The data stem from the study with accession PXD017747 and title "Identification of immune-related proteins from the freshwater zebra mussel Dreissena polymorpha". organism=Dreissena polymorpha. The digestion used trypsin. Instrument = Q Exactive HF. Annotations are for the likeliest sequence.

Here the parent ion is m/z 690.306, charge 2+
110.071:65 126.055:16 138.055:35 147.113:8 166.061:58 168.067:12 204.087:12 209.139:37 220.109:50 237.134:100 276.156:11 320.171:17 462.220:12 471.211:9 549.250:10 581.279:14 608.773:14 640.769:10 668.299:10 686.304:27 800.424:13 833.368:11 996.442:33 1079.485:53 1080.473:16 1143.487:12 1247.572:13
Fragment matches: 147.113 y1 +K | 276.156 y2 +E | 462.220 y4 +GE | 549.250 y5 +S | 686.304 y6 +H | 833.368 y7 +F | 996.442 y8 +Y | 1143.487 y9 +M[Oxidation] | 640.769 y10(2+) +H | 237.134 b2 +VH | 668.299 y6-H2O | 1079.485 y9-CH4SO | 608.773 y10-CH4SO(2+) | 320.171 b3-CH4SO | 209.139 a2 | 110.071 imm. H
Rank 1: VHM[Oxidation]YFHSGEEK (0.99)
Theoretical neutral mass: 1378.5976 Da
Share of listed intensity explained: 63%
Protein match: Superoxide dismutase copper/zinc binding domain-containing protein (DPMN_117744, A0A9D4JL19)
Protein positions: 78-88
Residues whose order the peaks leave open: G8-E9